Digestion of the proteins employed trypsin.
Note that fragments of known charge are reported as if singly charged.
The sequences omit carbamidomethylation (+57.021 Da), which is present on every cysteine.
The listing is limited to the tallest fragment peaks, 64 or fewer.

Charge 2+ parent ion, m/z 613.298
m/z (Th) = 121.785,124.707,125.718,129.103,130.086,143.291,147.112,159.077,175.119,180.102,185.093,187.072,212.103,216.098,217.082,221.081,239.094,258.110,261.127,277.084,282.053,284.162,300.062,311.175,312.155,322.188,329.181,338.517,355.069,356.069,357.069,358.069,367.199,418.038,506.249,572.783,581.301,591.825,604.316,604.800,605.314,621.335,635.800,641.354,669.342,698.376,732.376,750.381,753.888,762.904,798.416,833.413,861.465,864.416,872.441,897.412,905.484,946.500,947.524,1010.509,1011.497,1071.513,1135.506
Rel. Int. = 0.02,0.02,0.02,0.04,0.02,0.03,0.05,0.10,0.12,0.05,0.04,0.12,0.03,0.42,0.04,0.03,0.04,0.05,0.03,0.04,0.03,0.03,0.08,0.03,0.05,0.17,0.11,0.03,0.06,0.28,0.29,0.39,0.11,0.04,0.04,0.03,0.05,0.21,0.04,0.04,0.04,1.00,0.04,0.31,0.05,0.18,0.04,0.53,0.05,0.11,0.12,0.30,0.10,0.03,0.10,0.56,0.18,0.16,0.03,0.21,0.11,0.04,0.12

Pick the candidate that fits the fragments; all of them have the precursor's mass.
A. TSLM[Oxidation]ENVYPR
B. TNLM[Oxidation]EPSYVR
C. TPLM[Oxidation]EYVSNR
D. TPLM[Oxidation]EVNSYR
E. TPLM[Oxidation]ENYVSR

Best fit: B

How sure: firm
Matched peaks: 175.12 y1, 216.10 b2, 311.18 y5²⁺, 312.16 b3-NH3, 329.18 b3, 581.30 prec-CH4SO²⁺, 604.32 y5-NH3, 621.34 y5, 732.38 y6-H2O, 750.38 y6, 833.41 y7-CH4SO, 897.41 y7, 946.50 y8-CH4SO, 1010.51 y8